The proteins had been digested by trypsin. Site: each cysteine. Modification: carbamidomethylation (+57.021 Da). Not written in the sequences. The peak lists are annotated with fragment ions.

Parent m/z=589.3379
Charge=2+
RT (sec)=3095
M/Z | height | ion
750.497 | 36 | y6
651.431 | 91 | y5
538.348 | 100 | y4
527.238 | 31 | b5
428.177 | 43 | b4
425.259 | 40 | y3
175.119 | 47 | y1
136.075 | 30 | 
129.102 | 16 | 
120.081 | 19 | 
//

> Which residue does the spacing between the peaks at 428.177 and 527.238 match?
A residue mass of 99.068, that of valine (V), matches the observed gap of 99.061.

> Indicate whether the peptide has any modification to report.
Yes, cyclisation to pyroglutamate on the N-terminus.

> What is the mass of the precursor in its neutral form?
Neutral mass = 2 × (m/z − 1.00728) = 1176.661 Da.

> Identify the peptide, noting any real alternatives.
[Gln->pyro-Glu]-QTSQVILHLR (99%)

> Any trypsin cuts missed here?
Count: 0.

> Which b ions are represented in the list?
b4 and b5.